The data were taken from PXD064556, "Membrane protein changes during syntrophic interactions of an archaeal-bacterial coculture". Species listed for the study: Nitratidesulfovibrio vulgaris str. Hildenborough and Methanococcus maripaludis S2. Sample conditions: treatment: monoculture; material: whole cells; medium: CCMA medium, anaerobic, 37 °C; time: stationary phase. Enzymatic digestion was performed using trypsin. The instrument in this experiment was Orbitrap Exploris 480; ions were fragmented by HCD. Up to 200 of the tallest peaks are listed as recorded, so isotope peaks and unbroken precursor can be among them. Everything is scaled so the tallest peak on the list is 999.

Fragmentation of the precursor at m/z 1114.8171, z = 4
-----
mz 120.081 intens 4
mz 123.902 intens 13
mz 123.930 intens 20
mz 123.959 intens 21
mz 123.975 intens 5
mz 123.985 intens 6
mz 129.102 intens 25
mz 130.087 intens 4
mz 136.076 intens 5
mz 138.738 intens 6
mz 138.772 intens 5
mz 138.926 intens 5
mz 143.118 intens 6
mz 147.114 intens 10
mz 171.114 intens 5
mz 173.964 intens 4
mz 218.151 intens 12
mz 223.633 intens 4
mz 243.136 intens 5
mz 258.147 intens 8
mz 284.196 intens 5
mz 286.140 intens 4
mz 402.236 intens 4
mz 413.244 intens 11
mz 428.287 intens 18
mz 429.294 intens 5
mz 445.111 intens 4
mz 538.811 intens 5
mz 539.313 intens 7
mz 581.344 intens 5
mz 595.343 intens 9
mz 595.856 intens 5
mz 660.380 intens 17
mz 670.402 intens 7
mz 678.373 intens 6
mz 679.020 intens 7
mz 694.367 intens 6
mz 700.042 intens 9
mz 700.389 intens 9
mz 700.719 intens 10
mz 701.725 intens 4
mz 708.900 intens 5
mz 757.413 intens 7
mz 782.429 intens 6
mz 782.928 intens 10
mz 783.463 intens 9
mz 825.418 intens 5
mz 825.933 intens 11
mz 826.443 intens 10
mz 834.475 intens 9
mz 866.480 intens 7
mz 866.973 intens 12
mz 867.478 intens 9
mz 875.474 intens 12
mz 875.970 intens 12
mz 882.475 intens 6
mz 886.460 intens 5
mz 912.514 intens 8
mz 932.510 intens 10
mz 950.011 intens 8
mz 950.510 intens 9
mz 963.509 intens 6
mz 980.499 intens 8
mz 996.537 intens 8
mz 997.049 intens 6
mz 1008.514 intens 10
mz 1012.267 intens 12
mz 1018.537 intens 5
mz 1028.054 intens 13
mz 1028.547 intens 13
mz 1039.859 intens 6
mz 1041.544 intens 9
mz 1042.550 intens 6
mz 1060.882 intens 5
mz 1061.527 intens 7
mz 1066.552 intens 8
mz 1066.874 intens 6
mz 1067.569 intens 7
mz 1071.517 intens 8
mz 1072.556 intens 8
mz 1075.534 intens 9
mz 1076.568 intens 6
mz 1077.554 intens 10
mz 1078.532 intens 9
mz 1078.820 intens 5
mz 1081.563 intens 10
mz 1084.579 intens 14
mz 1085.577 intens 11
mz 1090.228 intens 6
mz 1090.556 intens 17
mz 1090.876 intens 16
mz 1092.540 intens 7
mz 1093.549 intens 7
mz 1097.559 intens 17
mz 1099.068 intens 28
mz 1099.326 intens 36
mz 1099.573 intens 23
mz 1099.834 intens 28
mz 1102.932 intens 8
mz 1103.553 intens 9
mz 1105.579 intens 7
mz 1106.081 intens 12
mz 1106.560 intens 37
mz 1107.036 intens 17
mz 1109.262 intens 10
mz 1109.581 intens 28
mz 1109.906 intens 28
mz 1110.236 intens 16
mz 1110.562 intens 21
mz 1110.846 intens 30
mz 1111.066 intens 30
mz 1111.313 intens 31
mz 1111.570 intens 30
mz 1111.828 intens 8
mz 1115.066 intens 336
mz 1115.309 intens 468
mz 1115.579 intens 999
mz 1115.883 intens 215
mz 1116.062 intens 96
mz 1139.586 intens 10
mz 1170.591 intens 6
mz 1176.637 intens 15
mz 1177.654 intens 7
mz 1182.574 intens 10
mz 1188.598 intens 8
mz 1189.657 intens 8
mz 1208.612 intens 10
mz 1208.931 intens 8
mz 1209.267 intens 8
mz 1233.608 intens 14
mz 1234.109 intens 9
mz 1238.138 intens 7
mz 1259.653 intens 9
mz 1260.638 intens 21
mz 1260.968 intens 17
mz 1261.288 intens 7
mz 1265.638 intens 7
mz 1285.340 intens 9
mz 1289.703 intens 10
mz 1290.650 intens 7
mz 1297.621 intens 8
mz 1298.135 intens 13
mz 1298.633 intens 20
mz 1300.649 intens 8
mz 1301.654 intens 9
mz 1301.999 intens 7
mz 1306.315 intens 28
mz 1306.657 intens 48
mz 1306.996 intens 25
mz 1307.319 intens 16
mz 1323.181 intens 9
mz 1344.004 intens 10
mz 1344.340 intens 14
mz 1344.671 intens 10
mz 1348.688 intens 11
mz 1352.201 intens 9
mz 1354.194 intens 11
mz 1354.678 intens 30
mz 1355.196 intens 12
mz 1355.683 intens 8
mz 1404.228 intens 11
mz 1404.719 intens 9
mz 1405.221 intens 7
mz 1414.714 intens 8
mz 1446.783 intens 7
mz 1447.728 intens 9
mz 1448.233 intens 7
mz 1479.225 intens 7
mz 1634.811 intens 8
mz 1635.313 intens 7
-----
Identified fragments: y1 +K at 147.114 | y2 +A at 218.151 | y4 +PI at 428.287 | y7 +INQ at 783.463 | y8 +E at 912.514 | y9 +E at 1041.544 | y10 +M(ox) at 1188.598 | y11 +A at 1259.653 | y12^2 +K at 694.367 | y20^2 at 1182.574 | y22^2 +ET at 1297.621 | y36^3 at 1348.688 | b2 +GI at 171.114 | b3 +L at 284.196 | b4 +E at 413.244 | b8 at 834.475 | b9 +E at 963.509 | b10^2 +L at 538.811 | b11^2 +L at 595.343 | b15^2 at 782.429 | b16^2 +S at 825.933 | b17^2 +V at 875.474 | b19^2 +IE at 996.537 | b21^2 +TS at 1090.556 | b24^2 +EDR at 1290.650 | b29^3 at 1066.552 | b30^2 +A at 1634.811 | b30^3 at 1090.228 | y1-H2O at 129.102 | y1-NH3 at 130.087 | y5-NH3 at 539.313 | y10-H2O at 1170.591 | y17-NH3^2 at 1008.514 | b6-H2O at 660.380 | b14-H2O^2 at 708.900 | b17-H2O^2 at 866.480 | b17-NH3^2 at 866.973 | b21-H2O^2 at 1081.563 | a2 at 143.118 | internal LGS at 258.147 | internal GVE at 286.140 | imm(F) at 120.081 | y4+i at 429.294 | b15^2+i at 782.928 | b17-NH3^2+i at 867.478 | b17^2+i at 875.970 | y9+i at 1042.550 | b30^2+i at 1635.313
Sequences that fit:
1. GILEKHGVELLGSTESVIETSEDRDLFNKAM(ox)EEINQPIAK 90%
Modified residues: oxidation on M31 | Molecular formula: C192H315N51O68S | Precursor error: -1.9 ppm | Explained intensity: 11% | Source protein: Carbamoyl phosphate synthase large chain (carB, Q6LYH8) | Residues: 105-144 | Species: Methanococcus maripaludis | Neutral mass: 4455.239 Da | Order not shown by the fragments: G1-I2, K5-V8, G12-E15, E22-R24, D25-N28, I34-Q36, P37-I38